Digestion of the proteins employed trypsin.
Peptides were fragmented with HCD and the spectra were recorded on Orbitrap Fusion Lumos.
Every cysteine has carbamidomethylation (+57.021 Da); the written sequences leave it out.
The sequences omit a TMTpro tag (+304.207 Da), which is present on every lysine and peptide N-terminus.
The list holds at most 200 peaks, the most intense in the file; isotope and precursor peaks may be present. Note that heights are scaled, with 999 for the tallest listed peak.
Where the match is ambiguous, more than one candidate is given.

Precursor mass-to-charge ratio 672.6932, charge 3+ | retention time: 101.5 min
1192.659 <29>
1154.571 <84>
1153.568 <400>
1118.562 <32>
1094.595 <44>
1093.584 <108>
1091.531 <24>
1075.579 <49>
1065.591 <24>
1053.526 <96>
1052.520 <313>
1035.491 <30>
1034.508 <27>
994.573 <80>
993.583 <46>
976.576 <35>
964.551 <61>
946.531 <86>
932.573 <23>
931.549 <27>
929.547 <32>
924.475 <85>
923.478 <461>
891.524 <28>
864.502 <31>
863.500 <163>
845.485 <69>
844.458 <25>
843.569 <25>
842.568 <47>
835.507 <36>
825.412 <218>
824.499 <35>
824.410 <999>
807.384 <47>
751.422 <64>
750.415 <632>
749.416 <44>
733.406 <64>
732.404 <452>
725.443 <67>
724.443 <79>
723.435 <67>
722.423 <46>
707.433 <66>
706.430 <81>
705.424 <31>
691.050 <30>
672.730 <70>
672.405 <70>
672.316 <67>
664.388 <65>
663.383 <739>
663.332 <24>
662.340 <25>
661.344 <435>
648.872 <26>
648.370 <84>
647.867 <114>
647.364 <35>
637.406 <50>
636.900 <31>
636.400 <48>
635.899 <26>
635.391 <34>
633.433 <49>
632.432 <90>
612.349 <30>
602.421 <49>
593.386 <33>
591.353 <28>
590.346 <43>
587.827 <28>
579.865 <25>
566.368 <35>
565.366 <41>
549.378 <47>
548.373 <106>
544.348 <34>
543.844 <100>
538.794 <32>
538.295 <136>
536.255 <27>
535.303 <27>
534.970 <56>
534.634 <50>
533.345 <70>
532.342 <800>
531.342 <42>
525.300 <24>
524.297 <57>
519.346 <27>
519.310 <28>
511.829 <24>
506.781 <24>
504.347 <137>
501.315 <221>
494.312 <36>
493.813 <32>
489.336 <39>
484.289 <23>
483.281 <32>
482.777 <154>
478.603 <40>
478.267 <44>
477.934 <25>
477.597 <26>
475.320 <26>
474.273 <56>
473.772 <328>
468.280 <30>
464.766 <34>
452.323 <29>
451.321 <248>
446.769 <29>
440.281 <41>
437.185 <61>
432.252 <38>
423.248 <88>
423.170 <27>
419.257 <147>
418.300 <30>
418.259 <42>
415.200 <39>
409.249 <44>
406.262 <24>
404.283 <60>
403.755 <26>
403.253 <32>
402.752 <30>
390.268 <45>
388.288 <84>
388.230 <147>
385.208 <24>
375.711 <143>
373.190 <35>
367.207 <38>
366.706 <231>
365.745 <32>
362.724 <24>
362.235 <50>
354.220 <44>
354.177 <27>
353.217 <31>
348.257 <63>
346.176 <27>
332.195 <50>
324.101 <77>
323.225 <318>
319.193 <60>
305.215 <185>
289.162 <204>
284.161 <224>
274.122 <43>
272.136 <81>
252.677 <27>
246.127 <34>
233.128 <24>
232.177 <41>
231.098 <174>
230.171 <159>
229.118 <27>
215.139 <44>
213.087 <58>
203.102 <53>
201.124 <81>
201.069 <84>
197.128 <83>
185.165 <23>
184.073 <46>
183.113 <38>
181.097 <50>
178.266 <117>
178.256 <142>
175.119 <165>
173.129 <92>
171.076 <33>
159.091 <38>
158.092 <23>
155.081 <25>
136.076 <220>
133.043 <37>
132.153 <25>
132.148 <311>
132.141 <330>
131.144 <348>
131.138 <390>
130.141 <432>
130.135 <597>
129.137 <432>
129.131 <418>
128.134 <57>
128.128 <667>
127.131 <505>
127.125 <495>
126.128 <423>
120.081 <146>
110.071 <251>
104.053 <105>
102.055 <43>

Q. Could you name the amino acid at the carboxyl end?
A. Arginine (R)

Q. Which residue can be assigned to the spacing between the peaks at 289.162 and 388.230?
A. The gap comes to 99.068. The residue that fits is valine (V), residue mass 99.068.

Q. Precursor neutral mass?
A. 2015.058 Da. Working: subtract the proton mass 1.00728 from the m/z, then multiply by 3.

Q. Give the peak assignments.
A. 824.410 = y6, 532.342 = b3, 663.383 = b4, 128.128 = reporter ion, 750.415 = b5, 130.135 = reporter ion, 127.131 = reporter ion, 127.125 = reporter ion, 923.478 = y7, 732.404 = b5-H2O, 661.344 = y5, 129.137 = reporter ion, 130.141 = reporter ion, 126.128 = reporter ion, 129.131 = reporter ion, 1153.568 = y9, 131.138 = reporter ion, 131.144 = reporter ion, 132.141 = reporter ion, 1052.520 = y8, 132.148 = reporter ion, 501.315 = y4, 136.076 = imm. Y, 825.412 = y6 isotope, 289.162 = y2, 305.215 = intact tag, 231.098 = internal-TE, 175.119 = y1, 863.500 = b6, 388.230 = y3, 419.257 = b2, 504.347 = a3, 1093.584 = b8, 104.053 = imm. M, 1053.526 = y8 isotope, 173.129 = internal-SL-CO, 946.531 = b7-H2O, 924.475 = y7 isotope, 1154.571 = y9 isotope, 197.128 = internal-LT-H2O, 201.124 = internal-SL, 272.136 = y2-NH3, 324.101 = internal-YC, 533.345 = b3 isotope, 845.485 = b6-H2O, 664.388 = b4 isotope, 733.406 = b5-H2O isotope, 751.422 = b5 isotope, 964.551 = b7, 437.185 = internal-YCL, 213.087 = internal-TE-H2O, 128.134 = reporter ion, 203.102 = internal-TE-CO, 362.235 = b1, 1075.579 = b8-H2O, 807.384 = y6-NH3, 722.423 = a5, 1094.595 = b8 isotope, 215.139 = internal-LT, 102.055 = imm. E, 274.122 = internal-CL, 183.113 = internal-SL-H2O, 133.043 = imm. C(cam), 835.507 = a6, 373.190 = internal-CLV, 246.127 = internal-CL-CO, 635.391 = a4, 864.502 = b6 isotope, 1035.491 = y8-NH3, 1192.659 = b9, 423.170 = internal-VYC, 1034.508 = y8-H2O, 229.118 = internal-EV, 536.255 = internal-VYCL, 132.153 = reporter ion, 1065.591 = a8, 158.092 = y1-NH3

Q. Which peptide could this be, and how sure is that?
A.
- GGIMSLTEVYCLVNR (prob. 0.99)